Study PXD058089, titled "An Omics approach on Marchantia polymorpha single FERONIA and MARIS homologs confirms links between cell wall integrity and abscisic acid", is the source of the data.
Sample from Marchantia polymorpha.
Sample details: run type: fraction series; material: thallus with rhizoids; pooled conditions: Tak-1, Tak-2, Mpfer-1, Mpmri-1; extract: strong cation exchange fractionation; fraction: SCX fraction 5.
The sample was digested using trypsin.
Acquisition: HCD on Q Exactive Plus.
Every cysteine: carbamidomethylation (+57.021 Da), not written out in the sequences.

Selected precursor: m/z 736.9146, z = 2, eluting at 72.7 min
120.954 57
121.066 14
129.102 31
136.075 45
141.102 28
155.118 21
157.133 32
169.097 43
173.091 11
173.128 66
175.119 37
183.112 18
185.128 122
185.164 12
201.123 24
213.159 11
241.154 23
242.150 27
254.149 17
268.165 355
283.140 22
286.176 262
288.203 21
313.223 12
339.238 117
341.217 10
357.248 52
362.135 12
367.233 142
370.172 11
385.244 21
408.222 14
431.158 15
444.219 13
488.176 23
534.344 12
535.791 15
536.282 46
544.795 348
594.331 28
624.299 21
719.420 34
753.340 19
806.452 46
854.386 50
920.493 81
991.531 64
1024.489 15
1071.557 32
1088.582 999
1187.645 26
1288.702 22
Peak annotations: [(141.102, "internal PA-CO"), (157.133, "a2"), (169.097, "internal PA"), (173.091, "internal AT"), (173.128, "internal TV-CO"), (175.119, "y1"), (183.112, "internal TV-H2O"), (185.128, "b2"), (185.164, "internal VI-CO"), (201.123, "internal TV"), (213.159, "internal VI"), (268.165, "b3-H2O"), (283.140, "internal PAN"), (286.176, "b3"), (288.203, "y2"), (357.248, "a4"), (367.233, "b4-H2O"), (370.172, "internal PANS"), (385.244, "b4"), (534.344, "y4"), (535.791, "y10-H2O(2+)"), (536.282, "y10-NH3(2+)"), (544.795, "y10(2+)"), (594.331, "y11(2+)"), (719.420, "y6"), (806.452, "y7"), (920.493, "y8"), (991.531, "y9"), (1071.557, "y10-NH3"), (1088.582, "y10"), (1187.645, "y11"), (1288.702, "y12")]
Putative IDs:
* LATVPANSGQFVIR - 99%
Mass error: -0.0 ppm | Intensity explained: 85% | Backbone bonds with an ion: 10 of 13 | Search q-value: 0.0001 | Observed mass: 1471.815 Da | Order taken from the database: L1-A2, G9-Q10, F11-V12